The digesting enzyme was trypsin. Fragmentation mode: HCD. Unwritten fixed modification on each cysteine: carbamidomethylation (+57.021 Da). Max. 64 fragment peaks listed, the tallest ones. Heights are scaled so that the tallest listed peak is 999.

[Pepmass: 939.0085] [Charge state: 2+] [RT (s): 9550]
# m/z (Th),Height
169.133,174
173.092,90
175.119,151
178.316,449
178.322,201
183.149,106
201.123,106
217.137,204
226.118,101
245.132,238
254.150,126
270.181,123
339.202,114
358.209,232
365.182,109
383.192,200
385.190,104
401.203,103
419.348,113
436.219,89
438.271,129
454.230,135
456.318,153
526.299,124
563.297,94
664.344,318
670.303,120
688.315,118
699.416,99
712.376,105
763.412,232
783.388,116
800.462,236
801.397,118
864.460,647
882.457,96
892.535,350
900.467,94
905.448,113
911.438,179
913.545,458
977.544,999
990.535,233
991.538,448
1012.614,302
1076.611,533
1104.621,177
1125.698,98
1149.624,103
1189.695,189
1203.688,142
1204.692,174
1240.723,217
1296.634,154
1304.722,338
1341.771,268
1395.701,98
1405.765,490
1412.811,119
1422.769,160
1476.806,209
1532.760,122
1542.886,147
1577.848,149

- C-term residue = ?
  Arginine, written R.

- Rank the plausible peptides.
  1. EGITATDLVLTVTQM[+15.9949]LR (0.99)

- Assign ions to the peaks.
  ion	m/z
y8	977.544
y7	864.460
y9	1076.611
y12	1405.765
y8-CH4SO	913.545
y11	1304.722
y5	664.344
y9-CH4SO	1012.614
y12-CH4SO	1341.771
y7-CH4SO	800.462
y6	763.412
y11-CH4SO	1240.723
y13	1476.806
b4-H2O	383.192
y10	1189.695
y1	175.119
y14	1577.848
b5-H2O	454.230
b7-H2O	670.303
y13-CH4SO	1412.811
b8	801.397
b7	688.315
b8-H2O	783.388
int. TV	201.123
b4	401.203
y6-CH4SO	699.416
y10-CH4SO	1125.698
b9-H2O	882.457
b9	900.467
y4	563.297
int. TA	173.092

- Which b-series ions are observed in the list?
  b4, b7, b8 and b9.

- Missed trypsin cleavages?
  None.

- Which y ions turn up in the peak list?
  y1, y4, y5, y6, y7, y8, y9, y10, y11, y12, y13 and y14.

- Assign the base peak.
  m/z 977.544 is due to y8, that is, the last 8 residues (LTVTQMLR), charge 1+.